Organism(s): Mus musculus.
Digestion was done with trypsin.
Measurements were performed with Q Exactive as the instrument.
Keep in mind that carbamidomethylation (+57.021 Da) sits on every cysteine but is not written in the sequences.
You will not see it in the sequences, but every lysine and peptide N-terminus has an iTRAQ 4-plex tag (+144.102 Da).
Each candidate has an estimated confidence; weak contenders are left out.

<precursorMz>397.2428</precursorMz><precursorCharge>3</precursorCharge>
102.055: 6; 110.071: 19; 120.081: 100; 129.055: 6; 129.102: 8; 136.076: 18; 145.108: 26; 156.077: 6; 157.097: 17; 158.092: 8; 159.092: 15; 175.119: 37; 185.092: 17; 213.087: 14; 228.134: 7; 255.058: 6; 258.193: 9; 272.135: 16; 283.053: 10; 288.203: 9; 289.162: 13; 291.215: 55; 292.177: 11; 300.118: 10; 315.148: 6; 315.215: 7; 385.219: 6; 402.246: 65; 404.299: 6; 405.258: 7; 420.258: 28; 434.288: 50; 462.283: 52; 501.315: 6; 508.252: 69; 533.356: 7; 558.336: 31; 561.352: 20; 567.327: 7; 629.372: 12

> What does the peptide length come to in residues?
Length: 10 residues.

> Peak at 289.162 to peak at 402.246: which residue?
Observed difference: 113.084. Matching residue: leucine or isoleucine (L/I). Residue mass: 113.084.

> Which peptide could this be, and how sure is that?
- LGFVAGVINR: 0.99

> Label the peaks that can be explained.
120.081,imm(F)
129.102,int. GV-CO
145.108,whole tag
157.097,int. GV
158.092,y1-NH3
175.119,y1
228.134,int. IN
258.193,b1
272.135,y2-NH3
289.162,y2
315.215,b2
385.219,y3-NH3
402.246,y3
434.288,a3
462.283,b3
501.315,y4
533.356,a4
558.336,y5
561.352,b4
629.372,y6